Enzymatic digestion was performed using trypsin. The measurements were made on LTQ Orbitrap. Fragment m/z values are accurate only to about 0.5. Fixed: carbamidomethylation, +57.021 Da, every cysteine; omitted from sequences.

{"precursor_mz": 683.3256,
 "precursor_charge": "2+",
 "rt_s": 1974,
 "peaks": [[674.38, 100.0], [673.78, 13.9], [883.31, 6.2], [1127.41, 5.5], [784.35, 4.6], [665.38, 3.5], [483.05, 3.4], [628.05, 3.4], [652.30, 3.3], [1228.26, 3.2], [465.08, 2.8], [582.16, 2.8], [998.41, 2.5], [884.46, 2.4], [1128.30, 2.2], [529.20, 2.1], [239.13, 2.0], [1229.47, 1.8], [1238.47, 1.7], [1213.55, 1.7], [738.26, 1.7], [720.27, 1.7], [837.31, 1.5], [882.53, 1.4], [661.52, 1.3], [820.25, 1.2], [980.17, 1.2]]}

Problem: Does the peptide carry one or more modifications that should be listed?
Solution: Yes, list a heavy SILAC label on K12.

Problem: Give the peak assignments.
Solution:
  529.20 y4
  784.35 y7
  883.31 y8
  998.41 y9
  1127.41 y10
  239.13 b2
  483.05 b4
  582.16 b5
  738.26 b7
  837.31 b8
  465.08 b4-18
  720.27 b7-18
  674.38 precursor-18^2+
  884.46 y8 M+1
  1128.30 y10 M+1

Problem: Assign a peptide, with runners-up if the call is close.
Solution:
1) HTEDVGVVCSEK[Label:13C(6)] (99%)

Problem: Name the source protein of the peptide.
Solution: Lysyl oxidase homolog 2 (Loxl2, P58022), residues 153 to 164.